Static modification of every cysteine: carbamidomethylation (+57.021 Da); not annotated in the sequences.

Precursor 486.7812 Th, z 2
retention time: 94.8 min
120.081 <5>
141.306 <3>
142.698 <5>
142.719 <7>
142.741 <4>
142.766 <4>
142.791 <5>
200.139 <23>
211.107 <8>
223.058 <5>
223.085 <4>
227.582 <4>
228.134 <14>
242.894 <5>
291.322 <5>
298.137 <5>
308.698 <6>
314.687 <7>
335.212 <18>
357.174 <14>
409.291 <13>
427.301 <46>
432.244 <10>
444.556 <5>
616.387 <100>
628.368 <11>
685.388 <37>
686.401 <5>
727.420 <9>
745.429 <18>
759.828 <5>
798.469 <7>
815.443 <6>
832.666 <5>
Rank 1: NLEPALPGR[+6.0201] - 0.60
Identified fragments: 616.387: y6, 200.139: a2, 335.212: y3, 745.429: y7, 228.134: b2, 357.174: b3, 727.420: y7-H2O, 211.107: b2-NH3, 308.698: y6 2+, 298.137: EPA internal

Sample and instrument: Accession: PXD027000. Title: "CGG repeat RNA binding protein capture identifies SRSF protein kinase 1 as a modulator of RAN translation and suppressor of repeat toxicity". Sample from Homo sapiens. Experimental condition: strain: HEK293T; material: cells; extract: FLAG pull-down of PP7-tagged RNA. Enzyme: trypsin. MS2 spectra: HCD, acquired on Orbitrap Fusion.